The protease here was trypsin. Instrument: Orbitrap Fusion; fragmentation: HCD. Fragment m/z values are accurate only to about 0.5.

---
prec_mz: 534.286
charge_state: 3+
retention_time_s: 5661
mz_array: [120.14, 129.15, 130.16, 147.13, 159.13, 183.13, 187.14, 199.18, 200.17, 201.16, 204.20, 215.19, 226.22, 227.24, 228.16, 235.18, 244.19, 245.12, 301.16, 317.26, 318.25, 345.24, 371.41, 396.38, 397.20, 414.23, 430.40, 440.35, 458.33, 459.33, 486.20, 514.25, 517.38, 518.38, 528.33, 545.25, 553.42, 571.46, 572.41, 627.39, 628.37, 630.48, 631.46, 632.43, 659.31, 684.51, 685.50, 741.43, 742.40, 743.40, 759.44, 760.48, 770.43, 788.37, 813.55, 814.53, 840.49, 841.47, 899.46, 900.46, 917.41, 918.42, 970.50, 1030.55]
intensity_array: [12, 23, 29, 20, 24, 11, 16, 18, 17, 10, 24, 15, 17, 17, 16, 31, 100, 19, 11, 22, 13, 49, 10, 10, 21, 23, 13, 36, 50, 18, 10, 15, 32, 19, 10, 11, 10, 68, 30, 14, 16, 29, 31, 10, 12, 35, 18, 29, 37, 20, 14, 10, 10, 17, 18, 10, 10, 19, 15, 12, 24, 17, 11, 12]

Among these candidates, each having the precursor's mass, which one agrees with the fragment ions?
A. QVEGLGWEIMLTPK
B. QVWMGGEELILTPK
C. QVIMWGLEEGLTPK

QVWMGGEELILTPK, labeled B.

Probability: 0.99
Annotation:
m/z 147.13: y1 +K
m/z 244.19: y2 +P
m/z 345.24: y3 +T
m/z 458.33: y4 +L
m/z 571.46: y5 +I
m/z 684.51: y6 +L
m/z 813.55: y7 +E
m/z 414.23: b3 +QVW
m/z 545.25: b4 +M
m/z 659.31: b6 +GG
m/z 788.37: b7 +E
m/z 917.41: b8 +E
m/z 1030.55: b9 +L
m/z 129.15: y1-H2O
m/z 226.22: y2-H2O
m/z 440.35: y4-H2O
m/z 553.42: y5-H2O
m/z 397.20: b3-NH3
m/z 159.13: Imm-W
m/z 685.50: y6 isotope
m/z 814.53: y7 isotope
m/z 918.42: b8 isotope